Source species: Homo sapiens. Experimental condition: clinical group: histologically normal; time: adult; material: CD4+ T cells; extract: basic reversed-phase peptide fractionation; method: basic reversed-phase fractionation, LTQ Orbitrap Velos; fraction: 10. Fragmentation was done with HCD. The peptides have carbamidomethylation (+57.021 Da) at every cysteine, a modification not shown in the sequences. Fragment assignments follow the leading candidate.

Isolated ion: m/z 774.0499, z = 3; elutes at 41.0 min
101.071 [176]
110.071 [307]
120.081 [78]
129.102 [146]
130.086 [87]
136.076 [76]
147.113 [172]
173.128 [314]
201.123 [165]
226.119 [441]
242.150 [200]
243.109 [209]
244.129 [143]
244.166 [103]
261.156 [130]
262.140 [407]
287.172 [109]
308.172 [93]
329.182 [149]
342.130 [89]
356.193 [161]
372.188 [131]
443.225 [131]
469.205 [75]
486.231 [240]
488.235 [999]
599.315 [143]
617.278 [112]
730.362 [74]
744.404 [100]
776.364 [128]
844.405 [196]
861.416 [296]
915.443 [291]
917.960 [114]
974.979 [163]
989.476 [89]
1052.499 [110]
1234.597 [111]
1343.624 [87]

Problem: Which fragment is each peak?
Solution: 147.113 y1; 262.140 y2; 488.235 y4; 617.278 y5; 730.362 y6; 844.405 y7; 915.443 y8; 1052.499 y9; 1343.624 y12; 776.364 y14++; 861.416 y16++; 917.960 y17++; 974.979 y18++; 244.129 b2; 372.188 b3; 486.231 b4; 599.315 b5; 129.102 y1-H2O; 130.086 y1-NH3; 226.119 b2-H2O; 469.205 b4-NH3; 242.150 internal LQ; 243.109 internal QN; 308.172 internal GIH; 342.130 internal PED; 356.193 internal LQN; 101.071 Q immonium; 110.071 H immonium; 136.076 Y immonium

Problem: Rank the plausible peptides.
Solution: (carb)-SLQNLGIHAGAYHANLEPEDK (confidence 0.99)